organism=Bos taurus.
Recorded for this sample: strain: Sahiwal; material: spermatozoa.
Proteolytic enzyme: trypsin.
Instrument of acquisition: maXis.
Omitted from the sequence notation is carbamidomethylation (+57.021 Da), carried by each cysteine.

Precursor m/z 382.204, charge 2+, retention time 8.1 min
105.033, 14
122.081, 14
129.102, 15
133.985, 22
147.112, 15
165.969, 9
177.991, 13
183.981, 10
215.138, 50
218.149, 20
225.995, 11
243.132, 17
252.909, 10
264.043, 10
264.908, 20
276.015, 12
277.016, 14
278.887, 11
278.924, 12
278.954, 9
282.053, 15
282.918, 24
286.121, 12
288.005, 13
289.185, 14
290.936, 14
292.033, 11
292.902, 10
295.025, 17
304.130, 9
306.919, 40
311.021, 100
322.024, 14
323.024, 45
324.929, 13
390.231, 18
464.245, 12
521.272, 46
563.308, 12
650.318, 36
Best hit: LEMTAAK (firm)
Chemical formula: C32H58N8O11S | Theoretical neutral mass: 762.3946 Da | Backbone bonds with an ion: 6 of 6 | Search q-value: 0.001 | Order not fixed by the main ion series: none
Fragment ions:
mz,ion
147.112,y1
218.149,y2
289.185,y3
390.231,y4
521.272,y5
650.318,y6
243.132,b2
129.102,y1-H2O
215.138,a2
286.121,internal MTA-H2O
304.130,internal MTA